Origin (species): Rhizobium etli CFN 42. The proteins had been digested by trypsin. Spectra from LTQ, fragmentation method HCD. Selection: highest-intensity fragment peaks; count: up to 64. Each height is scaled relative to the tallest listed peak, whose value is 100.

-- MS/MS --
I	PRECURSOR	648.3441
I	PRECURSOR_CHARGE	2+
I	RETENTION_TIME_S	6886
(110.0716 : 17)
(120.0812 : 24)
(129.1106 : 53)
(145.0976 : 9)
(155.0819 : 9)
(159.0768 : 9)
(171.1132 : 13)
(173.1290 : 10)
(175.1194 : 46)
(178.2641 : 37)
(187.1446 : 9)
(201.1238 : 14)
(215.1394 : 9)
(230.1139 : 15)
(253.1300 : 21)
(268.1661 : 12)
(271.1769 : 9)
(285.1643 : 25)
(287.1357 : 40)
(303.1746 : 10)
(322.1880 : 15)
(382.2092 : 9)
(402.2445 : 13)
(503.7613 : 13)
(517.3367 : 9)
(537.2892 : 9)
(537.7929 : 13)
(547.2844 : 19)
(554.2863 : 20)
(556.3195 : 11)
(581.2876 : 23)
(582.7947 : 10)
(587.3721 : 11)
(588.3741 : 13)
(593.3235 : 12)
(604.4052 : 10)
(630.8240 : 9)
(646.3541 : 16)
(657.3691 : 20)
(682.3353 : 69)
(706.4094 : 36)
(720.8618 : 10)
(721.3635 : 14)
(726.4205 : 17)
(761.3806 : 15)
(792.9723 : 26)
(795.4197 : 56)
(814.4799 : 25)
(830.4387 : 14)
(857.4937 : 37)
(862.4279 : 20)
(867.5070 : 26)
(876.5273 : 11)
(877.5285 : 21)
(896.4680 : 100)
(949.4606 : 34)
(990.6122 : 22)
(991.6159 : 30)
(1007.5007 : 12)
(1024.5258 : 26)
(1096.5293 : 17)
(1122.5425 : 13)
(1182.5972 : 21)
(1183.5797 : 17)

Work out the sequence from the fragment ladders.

The precursor's neutral mass is 1294.674 Da, given m/z 648.3441 and charge 2+.

y series, read from the C-terminus, starting from water plus a proton (19.018):
y1 175.1194: +156.1016 = R
y2 322.1880: +147.0686 = F
y4 581.2876: +259.0996 = a gap that could be C(+57.02) + V, or M + Q
y5 682.3353: +101.0477 = T
y6 795.4197: +113.0844 = L/I
y7 896.4680: +101.0483 = T
y8 1024.5258: +128.0578 = Q
y10 1182.5972: +158.0714 = a gap that could be A + S, or G + T
From the last y ion to the whole peptide (MH+): 113.08 = L/I

The steps fix L<158.0714>QTLT<259.0996>FR, where a mass stands for residues that they leave open. Each L may be isoleucine.

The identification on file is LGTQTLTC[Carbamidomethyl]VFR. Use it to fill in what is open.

GT weighs 158.069, for the gap of 158.0714.
C[Carbamidomethyl]V weighs 259.099, for the gap of 259.0996.
The peptide's calculated mass is 1294.670 Da.

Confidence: 99%
What each peak is: 120.08 [immonium F]; 171.11 [b2]; 175.12 [y1]; 287.14 [int(GTQ)]; 322.19 [y2]; 382.21 [b4-H2O]; 503.76 [y8-H2O++]; 554.29 [y9-H2O++]; 581.29 [y4]; 582.79 [y10-H2O++]; 682.34 [y5]; 795.42 [y6]; 896.47 [y7]; 1007.50 [y8-NH3]; 1024.53 [y8]; 1182.60 [y10]